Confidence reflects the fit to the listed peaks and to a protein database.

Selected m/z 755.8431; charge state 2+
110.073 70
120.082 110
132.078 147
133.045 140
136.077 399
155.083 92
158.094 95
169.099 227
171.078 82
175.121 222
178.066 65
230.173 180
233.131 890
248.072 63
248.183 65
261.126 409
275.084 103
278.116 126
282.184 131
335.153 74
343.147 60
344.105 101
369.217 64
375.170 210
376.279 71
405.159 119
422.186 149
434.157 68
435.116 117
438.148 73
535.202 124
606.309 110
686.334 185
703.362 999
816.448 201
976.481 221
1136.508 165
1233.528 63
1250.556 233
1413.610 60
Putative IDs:
1) PYNC(cam)C(cam)LPALSC(cam)R	99%
Molecular formula: C62H99N19O19S3
Calculated mass: 1509.6527 Da
Intensity explained: 85%
Bond coverage: 10 of 11
Observed mass: 1509.672 Da
Residues the ladder does not order: A8-L9
Identified fragments: 703.362 = y6 | 233.131 = a2 | 261.126 = b2 | 136.077 = Y immonium | 1250.556 = y10 | 169.099 = internal-PA | 175.121 = y1 | 976.481 = y8 | 375.170 = b3 | 816.448 = y7 | 686.334 = y6-NH3 | 1136.508 = y9 | 422.186 = y3 | 133.045 = C(cam) immonium | 282.184 = internal-LPA | 278.116 = internal-YN | 535.202 = b4 | 405.159 = y3-NH3 | 435.116 = internal-NC(cam)C(cam) | 606.309 = y5 | 275.084 = internal-NC(cam) | 158.094 = y1-NH3 | 335.153 = y2 | 438.148 = internal-YNC(cam) | 434.157 = internal-C(cam)C(cam)L | 369.217 = internal-PALS | 248.072 = internal-SC(cam) | 1233.528 = y10-NH3 | 1413.610 = y11

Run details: The sample: organism: Mus musculus; material: skin; treatment: vehicle (propylene glycol, ethanol, water); time: 1 week; fraction: 4. Protein cleavage by trypsin. MS2 spectra: HCD, acquired on Q Exactive.